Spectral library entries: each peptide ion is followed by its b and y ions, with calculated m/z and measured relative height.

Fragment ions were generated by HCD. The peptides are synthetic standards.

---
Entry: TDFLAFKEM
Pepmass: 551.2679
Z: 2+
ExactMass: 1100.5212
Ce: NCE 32
mz: [150.058,217.082,364.150,407.196,548.271,554.264,625.301,738.385,885.454,952.477]
intensity: [17,100,58,56,4,35,61,31,18,4]
annotation: ["y1","b2","b3","y3","b5","y4","y5","y6","y7","b8"]

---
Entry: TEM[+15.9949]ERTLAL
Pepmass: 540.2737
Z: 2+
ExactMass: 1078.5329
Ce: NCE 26
mz: [132.102,203.139,231.098,316.223,332.142,378.133,382.666,439.208,474.726,489.750,507.176,573.372,663.277,702.414,764.324,849.450,877.408,948.445,978.492]
intensity: [39,63,45,2,1,4,19,36,38,6,1,10,10,25,24,100,81,58,6]
annotation: ["y1","y2","b2","y3","b5++","b3","b6++","b7++","b8++","y8++","b4","y5","b5","y6","b6","y7","b7","b8","y8"]

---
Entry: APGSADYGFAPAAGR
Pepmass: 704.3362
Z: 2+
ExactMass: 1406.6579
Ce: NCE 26
mz: [169.097,175.119,226.119,232.140,303.178,313.151,374.215,384.188,471.267,499.215,542.305,620.291,662.278,668.818,689.373,719.299,746.394,866.368,909.458,937.405,1024.485,1095.522,1105.495,1182.554,1239.575]
intensity: [13,3,8,6,5,20,2,12,49,20,31,2,11,100,17,4,70,10,48,9,41,23,1,9,31]
annotation: ["b2","y1","b3","y2","y3","b4","y4","b5","y5","b6","y6","y13++","b7","y14++","y7","b8","y8","b9","y9","b10","y10","y11","b12","y12","y13"]

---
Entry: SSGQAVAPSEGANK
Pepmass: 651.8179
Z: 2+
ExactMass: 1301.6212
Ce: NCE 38
mz: [147.113,175.071,232.093,261.156,332.193,351.674,360.151,389.214,431.188,518.257,530.257,564.786,605.289,702.342,773.379,872.447,943.484]
intensity: [14,30,4,13,5,5,15,25,18,13,5,7,15,100,91,29,27]
annotation: ["y1","b2","b3","y2","y3","y7++","b4","y4","b5","y5","b6","y12++","y6","y7","y8","y9","y10"]